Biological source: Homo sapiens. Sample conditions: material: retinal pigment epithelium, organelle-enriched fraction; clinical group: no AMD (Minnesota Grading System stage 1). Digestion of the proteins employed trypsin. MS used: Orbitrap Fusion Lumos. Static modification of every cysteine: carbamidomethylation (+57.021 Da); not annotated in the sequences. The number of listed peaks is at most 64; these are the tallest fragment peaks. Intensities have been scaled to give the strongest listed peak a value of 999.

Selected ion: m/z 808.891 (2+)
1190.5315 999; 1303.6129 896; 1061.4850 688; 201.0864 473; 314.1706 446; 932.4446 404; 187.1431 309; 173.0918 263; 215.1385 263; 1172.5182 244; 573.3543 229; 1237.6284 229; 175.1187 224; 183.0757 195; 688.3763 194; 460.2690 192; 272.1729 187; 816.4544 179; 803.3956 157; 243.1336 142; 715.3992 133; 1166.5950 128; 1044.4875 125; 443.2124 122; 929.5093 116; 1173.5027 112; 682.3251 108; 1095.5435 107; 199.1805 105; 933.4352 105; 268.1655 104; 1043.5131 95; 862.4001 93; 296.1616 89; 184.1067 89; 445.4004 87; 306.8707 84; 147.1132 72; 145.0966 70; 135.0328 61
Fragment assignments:
- y1, 175.1187
- y3, 460.2690
- y4, 573.3543
- y5, 688.3763
- y6, 803.3956
- y7, 932.4446
- y8, 1061.4850
- y9, 1190.5315
- y10, 1303.6129
- b2, 201.0864
- b3, 314.1706
- y9-H2O, 1172.5182
- y9-NH3, 1173.5027
- b2-H2O, 183.0757
- b3-H2O, 296.1616
- a2, 173.0918
- int. LE-CO, 215.1385
- int. LE, 243.1336
Plausible peptides: {"EAILEEEDDLWVR": 0.99}
Chemical formula: C71H109N17O26; Bond coverage: 10 of 12; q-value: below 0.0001; Taxon: Homo sapiens; Precursor neutral mass: 1615.767 Da; Residues whose order the peaks leave open: E1-A2, W11-V12